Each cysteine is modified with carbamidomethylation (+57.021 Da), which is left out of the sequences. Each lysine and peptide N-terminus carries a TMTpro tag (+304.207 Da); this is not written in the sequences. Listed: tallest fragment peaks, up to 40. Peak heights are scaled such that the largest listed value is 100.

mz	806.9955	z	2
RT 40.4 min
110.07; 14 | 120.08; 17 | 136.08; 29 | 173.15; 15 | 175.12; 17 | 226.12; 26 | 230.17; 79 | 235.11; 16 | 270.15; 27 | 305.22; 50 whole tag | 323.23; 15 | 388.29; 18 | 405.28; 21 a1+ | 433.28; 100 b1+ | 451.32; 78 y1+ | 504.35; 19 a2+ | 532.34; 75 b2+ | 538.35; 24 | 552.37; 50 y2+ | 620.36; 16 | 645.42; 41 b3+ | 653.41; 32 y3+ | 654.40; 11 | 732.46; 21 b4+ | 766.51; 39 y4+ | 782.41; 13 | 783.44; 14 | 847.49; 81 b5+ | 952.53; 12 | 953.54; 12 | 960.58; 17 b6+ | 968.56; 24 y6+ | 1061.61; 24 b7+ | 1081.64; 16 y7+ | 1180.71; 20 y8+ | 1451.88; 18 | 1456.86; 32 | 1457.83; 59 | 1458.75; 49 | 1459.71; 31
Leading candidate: QVLSDLTTK (confidence 0.99)
PTMs: only the fixed ones; Chemical formula: C59[13C]14H127N13[15N]4O22; Share of listed intensity explained: 56%; Cleavages seen: 8 of 8; Protein: Ufm1-specific protease 2 (Ufsp2, Q99K23); Position in protein: 31-39; Measured neutral mass: 1611.976 Da

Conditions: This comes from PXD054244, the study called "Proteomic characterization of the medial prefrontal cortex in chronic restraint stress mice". Sample organism: Mus musculus. Medial prefrontal cortex lysed in SDS buffer with protease inhibitors, reduced with DTT, alkylated with iodoacetamide, acetone precipitated, digested, TMT labelled; LC-MS/MS on Orbitrap Fusion Lumos. The sample: material: medial prefrontal cortex. Protease for the digest: trypsin. Mass spectrometer: Orbitrap Fusion Lumos.